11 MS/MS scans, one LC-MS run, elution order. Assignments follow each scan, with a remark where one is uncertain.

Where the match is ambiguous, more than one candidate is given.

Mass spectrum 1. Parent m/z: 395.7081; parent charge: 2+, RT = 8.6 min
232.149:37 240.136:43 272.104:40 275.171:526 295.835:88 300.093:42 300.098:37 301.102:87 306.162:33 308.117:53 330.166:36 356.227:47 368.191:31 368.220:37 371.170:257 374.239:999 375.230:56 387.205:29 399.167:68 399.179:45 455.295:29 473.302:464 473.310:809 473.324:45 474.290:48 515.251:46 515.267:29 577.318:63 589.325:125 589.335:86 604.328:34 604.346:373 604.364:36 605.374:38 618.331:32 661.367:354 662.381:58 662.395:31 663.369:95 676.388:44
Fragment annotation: y3+ +GAK at 275.171, y4+ +V at 374.239, y5+ +V at 473.310, y6+ +M at 604.346, y7+ +G at 661.367, y4-H2O+ at 356.227, b3-H2O+ at 300.098, b4-H2O+ at 399.167, internal-GMVV at 387.205
Best candidate: EGMVVGAK
P(correct): 99%
Monoisotopic mass: 789.4055 Da; Precursor mass error: -4.8 ppm; Intensity explained: 60%; Precursor neutral mass: 789.402 Da

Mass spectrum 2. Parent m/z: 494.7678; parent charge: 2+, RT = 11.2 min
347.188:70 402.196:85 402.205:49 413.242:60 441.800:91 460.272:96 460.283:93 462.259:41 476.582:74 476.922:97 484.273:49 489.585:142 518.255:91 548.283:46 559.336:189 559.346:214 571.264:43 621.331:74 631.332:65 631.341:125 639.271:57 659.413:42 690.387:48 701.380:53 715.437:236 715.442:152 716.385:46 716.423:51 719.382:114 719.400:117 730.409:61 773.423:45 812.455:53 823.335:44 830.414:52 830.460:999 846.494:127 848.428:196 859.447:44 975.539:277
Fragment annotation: y3+ +EAK at 347.188, y4+ +I at 460.272, y5+ +V at 559.346, y7+ +GV at 715.437, y8+ +D at 830.460, y8-H2O+ at 812.455
Best candidate: SADGVVIEAK
P(correct): 99%
Monoisotopic mass: 987.5237 Da; Precursor mass error: -2.7 ppm; Intensity explained: 36%; Precursor neutral mass: 987.521 Da

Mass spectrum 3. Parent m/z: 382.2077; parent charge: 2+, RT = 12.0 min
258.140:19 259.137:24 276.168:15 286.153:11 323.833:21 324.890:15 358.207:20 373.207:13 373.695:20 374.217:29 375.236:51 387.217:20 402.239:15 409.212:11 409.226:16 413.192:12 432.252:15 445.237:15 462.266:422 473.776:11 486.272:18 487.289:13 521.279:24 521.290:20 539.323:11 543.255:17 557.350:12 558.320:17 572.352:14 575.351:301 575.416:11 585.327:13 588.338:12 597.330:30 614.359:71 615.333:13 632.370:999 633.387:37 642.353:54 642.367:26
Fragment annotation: y2+ +TR at 276.168, y3+ +V at 375.236, y4+ +S at 462.266, y5+ +L at 575.351, y6+ +G at 632.370, y2-NH3+ at 259.137, y3-NH3+ at 358.207, y4-NH3+ at 445.237, y5-H2O+ at 557.350, y5-NH3+ at 558.320, y6-H2O+ at 614.359, parent-H2O++ at 373.207, parent-NH3++ at 373.695
Best candidate: MGLSVTR
P(correct): 99%
Monoisotopic mass: 762.4058 Da; Precursor mass error: -6.5 ppm; Intensity explained: 79%; Precursor neutral mass: 762.401 Da

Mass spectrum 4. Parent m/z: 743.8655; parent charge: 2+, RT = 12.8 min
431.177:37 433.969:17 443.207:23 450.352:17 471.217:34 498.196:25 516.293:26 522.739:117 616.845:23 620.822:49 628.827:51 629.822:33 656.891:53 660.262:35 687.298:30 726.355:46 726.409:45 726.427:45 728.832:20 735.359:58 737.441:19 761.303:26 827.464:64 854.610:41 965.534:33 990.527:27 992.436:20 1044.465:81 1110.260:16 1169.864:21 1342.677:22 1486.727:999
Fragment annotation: y4+ at 516.293, y6+ +PL at 726.427, y7+ +T at 827.464, y8+ +Y at 990.527, y10++ +EH at 628.827, b5+ at 660.262, b6+ +T at 761.303, parent-NH3++ at 735.359, parent+ at 1486.727
Best candidate: TEEHYTPLNNIR
P(correct): 90%
Monoisotopic mass: 1485.7212 Da; Precursor mass error: -3.2 ppm; Intensity explained: 62%; Precursor neutral mass: 1485.716 Da

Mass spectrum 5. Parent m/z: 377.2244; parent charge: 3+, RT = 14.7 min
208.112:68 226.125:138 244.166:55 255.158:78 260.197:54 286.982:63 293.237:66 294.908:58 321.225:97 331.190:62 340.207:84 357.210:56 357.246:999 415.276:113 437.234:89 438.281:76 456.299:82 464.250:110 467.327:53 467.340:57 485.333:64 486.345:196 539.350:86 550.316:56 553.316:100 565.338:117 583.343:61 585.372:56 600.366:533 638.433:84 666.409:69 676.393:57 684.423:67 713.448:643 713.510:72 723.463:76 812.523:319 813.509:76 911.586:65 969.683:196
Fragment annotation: y2+ +IK at 260.197, y3+ +P at 357.246, y4+ +K at 485.333, y5+ +D at 600.366, y6+ +L at 713.448, y7+ +V at 812.523, y8+ +V at 911.586, y8++ at 456.299, y4-H2O+ at 467.327, y5-NH3+ at 583.343, internal-LDK at 357.210
Best candidate: SMVVLDKPIK
P(correct): 99%
Monoisotopic mass: 1128.6577 Da; Precursor mass error: -5.6 ppm; Intensity explained: 54%; Precursor neutral mass: 1128.651 Da

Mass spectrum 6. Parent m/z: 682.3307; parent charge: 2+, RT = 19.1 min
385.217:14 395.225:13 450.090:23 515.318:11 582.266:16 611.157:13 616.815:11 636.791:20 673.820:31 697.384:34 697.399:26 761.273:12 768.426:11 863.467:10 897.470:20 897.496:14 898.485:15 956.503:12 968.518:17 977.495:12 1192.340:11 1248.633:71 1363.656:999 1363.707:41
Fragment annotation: y8+ at 977.495, y10+ +RD at 1248.633, y3-NH3+ at 385.217, b6-NH3+ at 761.273, parent-NH3++ at 673.820, parent+ at 1363.656
Best candidate: DRDDEFAILNR
P(correct): 60%
Precursor neutral mass: 1362.647 Da

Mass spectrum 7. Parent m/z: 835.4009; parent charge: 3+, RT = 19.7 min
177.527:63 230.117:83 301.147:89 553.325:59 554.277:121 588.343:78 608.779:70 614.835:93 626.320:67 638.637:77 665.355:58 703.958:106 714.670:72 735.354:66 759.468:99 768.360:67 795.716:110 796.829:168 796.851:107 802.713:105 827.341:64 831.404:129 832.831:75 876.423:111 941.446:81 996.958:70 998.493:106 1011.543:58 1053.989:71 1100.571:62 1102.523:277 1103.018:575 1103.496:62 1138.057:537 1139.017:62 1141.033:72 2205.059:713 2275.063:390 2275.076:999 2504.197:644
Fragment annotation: y4+ at 553.325, y14++ at 768.360, y19++ at 1053.989, y20++ +P at 1102.523, y20+++ at 735.354, y21+ +A at 2275.076, y21++ at 1138.057, b2+ +TQ at 230.117, b3+ +A at 301.147, b6+ +PDL at 626.320, b15-NH3++ at 796.829, parent+ at 2504.197, y20++ isotope at 1103.018
Best candidate: TQAPDLEVDGEMHADAALSQHLR
P(correct): 90%
Monoisotopic mass: 2503.1762 Da; Precursor mass error: +1.9 ppm; Intensity explained: 54%; Precursor neutral mass: 2503.181 Da

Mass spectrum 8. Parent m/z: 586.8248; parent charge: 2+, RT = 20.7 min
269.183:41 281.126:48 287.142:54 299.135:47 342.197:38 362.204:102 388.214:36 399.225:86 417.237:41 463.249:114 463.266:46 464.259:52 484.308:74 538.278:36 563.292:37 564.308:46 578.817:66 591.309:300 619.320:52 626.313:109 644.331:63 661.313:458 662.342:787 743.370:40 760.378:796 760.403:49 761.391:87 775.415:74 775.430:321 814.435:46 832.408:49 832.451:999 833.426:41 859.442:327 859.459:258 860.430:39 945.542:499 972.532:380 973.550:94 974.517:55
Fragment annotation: y5+ at 661.313, y6+ +V at 760.378, y7+ +V at 859.459, y8+ +I at 972.532, y6-NH3+ at 743.370
Best candidate: TVIVVDELER
P(correct): 90%
Monoisotopic mass: 1171.6449 Da; Precursor mass error: -8.4 ppm; Intensity explained: 28%; Precursor neutral mass: 1171.635 Da
Probably co-isolated: DLLGIAQTGTGK [z=2] - y4+ at 362.204, b4+ at 399.225, y5+ at 463.249, y6+ at 591.309, y7+ at 662.342, y8+ at 775.430, y9+ at 832.451, y10+ at 945.542

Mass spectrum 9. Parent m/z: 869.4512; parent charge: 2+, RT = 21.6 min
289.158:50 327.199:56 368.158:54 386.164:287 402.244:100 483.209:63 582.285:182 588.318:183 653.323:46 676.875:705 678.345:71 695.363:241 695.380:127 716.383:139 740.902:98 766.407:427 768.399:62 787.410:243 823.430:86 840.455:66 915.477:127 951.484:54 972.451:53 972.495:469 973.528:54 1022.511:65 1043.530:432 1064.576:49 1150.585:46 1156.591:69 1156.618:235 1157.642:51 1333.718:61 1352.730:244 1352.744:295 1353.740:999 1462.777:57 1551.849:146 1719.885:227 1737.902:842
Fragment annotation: y2+ +NR at 289.158, y3+ +L at 402.244, y4+ +W at 588.318, y5+ +Q at 716.383, y6+ +A at 787.410, y7+ +Q at 915.477, y8+ +G at 972.495, y9+ +A at 1043.530, y10+ +L at 1156.618, y12+ +PV at 1352.744, y12++ at 676.875, y13++ +Q at 740.902, y14+ +A at 1551.849, b4+ at 386.164, b6+ +PV at 582.285, b7+ +L at 695.380, b8+ +A at 766.407, b9+ +G at 823.430, b10+ +Q at 951.484, b11+ +A at 1022.511, b12+ +Q at 1150.585, b4-H2O+ at 368.158, b7-NH3+ at 678.345, parent+ at 1737.902
Best candidate: ADAQPVLAGQAQWLNR
P(correct): 99%
Monoisotopic mass: 1736.8958 Da; Precursor mass error: -4.6 ppm; Intensity explained: 69%; Precursor neutral mass: 1736.888 Da

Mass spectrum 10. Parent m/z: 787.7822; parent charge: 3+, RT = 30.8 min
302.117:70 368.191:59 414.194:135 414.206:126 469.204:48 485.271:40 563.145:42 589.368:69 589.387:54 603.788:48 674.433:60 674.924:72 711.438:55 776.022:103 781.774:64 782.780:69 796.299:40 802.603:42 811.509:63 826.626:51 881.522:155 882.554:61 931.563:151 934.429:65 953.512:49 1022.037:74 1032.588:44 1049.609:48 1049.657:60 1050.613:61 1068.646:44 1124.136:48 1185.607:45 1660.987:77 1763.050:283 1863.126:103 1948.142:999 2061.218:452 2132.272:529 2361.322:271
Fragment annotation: y5+ at 485.271, y7+ +LL at 711.438, y12++ at 589.368, y14++ +GL at 674.433, y17+ +EAL at 1660.987, y18++ +T at 881.522, y20+ +SV at 1948.142, y21+ +L at 2061.218, y22+ +A at 2132.272, y23++ +D at 1124.136, b4+ at 414.194, y11-NH3+ at 1032.588, parent-H2O+++ at 781.774, parent+ at 2361.322
Best candidate: NDALSVTEALGLKPAAVLLSPGPK
P(correct): 90%
Monoisotopic mass: 2360.3315 Da; Precursor mass error: -2.9 ppm; Intensity explained: 61%; Precursor neutral mass: 2360.325 Da

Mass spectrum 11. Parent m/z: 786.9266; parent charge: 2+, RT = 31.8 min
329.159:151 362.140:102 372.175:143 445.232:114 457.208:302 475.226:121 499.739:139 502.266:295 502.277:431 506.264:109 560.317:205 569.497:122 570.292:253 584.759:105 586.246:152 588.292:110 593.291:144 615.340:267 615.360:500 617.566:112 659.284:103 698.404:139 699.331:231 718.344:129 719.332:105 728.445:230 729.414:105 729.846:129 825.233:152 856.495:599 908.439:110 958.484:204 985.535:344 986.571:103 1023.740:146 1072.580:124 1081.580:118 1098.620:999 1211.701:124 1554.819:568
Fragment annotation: y5+ at 502.277, y6+ +L at 615.360, y7+ +L at 728.445, y8+ +Q at 856.495, y9+ +E at 985.535, y10+ +L at 1098.620, y11+ +I at 1211.701, b3+ +EMT at 362.140, b4+ +I at 475.226, b8+ at 958.484, y10-NH3+ at 1081.580, b4-H2O+ at 457.208, b5-H2O+ at 570.292, b6-H2O+ at 699.331
Best candidate: EMTILEQLLGNVGR
P(correct): 99%
Monoisotopic mass: 1571.8341 Da; Precursor mass error: +2.9 ppm; Intensity explained: 53%; Precursor neutral mass: 1571.839 Da

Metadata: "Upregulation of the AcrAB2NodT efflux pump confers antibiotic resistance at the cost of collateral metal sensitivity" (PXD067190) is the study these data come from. Sample: Caulobacter vibrioides. The sample: material: whole cells (total protein fraction). The peptides come from proteins digested with trypsin. These spectra were measured on timsTOF Pro.